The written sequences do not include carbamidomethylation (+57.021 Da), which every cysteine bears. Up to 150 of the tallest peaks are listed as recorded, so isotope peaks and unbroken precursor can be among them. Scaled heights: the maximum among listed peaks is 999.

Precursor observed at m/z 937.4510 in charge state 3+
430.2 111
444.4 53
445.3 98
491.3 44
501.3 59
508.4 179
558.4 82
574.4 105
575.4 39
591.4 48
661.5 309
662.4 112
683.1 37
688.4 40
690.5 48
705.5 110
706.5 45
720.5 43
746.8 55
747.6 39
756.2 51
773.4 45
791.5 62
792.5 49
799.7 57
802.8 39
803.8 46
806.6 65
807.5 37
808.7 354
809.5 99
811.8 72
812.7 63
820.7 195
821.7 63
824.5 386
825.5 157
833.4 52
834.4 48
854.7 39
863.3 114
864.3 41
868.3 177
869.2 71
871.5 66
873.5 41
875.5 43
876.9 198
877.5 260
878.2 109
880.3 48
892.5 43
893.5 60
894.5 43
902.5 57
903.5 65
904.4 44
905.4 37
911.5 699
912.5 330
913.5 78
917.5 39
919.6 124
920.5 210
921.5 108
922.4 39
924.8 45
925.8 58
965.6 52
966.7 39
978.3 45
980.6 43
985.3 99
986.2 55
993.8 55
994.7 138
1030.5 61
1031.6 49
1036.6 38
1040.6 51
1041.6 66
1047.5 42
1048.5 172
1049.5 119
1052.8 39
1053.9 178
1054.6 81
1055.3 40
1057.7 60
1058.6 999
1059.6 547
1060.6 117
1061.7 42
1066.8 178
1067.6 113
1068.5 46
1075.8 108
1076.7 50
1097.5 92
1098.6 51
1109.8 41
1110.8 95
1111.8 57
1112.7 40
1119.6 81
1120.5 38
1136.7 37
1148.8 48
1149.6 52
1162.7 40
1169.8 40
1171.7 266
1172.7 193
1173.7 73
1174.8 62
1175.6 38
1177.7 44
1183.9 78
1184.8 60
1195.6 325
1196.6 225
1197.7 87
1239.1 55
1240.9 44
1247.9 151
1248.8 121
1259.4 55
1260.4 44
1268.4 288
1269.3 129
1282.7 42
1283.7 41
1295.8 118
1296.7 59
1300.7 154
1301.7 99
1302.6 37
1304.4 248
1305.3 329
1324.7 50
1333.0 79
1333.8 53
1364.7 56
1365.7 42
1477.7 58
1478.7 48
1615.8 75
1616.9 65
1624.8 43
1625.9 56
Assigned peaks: [(445.3, "y4"), (574.4, "y5 +E"), (661.5, "y6 +S"), (824.5, "y7 +Y"), (911.5, "y8 +S"), (1058.6, "y9 +F"), (1171.7, "y10 +I"), (1300.7, "y11 +E"), (1615.8, "y14 +PSM"), (808.7, "y14^2+"), (1053.9, "y18^2+"), (1110.8, "y19^2+ +N"), (1268.4, "y22^2+ +PAF"), (444.4, "b4"), (591.4, "b5 +F"), (705.5, "b6 +N"), (965.6, "b8 +PY"), (1195.6, "b10 +TE"), (820.7, "b14^2+"), (876.9, "b15^2+ +I"), (1075.8, "b18^2+ +FSY"), (1247.9, "b21^2+ +SEQ"), (1304.4, "b22^2+ +L"), (893.5, "y8-H2O"), (1040.6, "y9-H2O"), (1041.6, "y9-NH3"), (1282.7, "y11-H2O"), (688.4, "b6-NH3"), (1048.5, "b9-H2O"), (1177.7, "b10-H2O"), (985.3, "b17-H2O^2+"), (1066.8, "b18-H2O^2+ or b9"), (575.4, "y5 13C"), (662.4, "y6 13C"), (706.5, "b6 13C"), (825.5, "y7 13C"), (912.5, "y8 13C"), (966.7, "b8 13C"), (1049.5, "b9-H2O 13C"), (1059.6, "y9 13C"), (1172.7, "y10 13C"), (1196.6, "b10 13C"), (1301.7, "y11 13C"), (1616.9, "y14 13C")]
Likeliest peptide: FKPAFNPYTEPSMEIFSYSEQLGK
Certainty: 99%
Elemental formula: C131H188N28O39S; Error: +0.1 ppm; Backbone bonds with an ion: 16 of 23; Species: Chlamydomonas reinhardtii; Stretches of unproven order: F1-K2, P3-A4, P7-Y8, T9-E10, P11-M13, G23-K24

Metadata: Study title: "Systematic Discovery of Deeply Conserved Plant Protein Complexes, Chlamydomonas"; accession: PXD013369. The biological material was derived from Chlamydomonas reinhardtii. Sample details: run type: fraction series; material: whole cells; fraction: 50. The proteins had been digested by trypsin. Dissociation method: CID. Fragment tolerance: 0.5 m/z.